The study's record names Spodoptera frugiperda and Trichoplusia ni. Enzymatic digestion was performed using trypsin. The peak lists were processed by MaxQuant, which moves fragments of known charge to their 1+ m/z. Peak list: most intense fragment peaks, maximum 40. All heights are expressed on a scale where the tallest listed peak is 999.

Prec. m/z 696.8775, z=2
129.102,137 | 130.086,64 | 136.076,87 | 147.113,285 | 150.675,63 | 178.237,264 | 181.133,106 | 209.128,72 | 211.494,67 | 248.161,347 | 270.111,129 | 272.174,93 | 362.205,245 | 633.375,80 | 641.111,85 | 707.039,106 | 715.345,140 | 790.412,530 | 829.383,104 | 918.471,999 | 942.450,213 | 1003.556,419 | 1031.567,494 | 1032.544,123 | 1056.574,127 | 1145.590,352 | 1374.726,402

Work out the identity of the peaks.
{"y1": 147.11, "y2": 248.16, "y3": 362.21, "b6": 790.41, "b7": 918.47, "b9": 1145.59, "y1-H2O": 129.10, "y1-NH3": 130.09, "imm(Y)": 136.08}

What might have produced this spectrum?
- YRDIIEQINTK: 0.99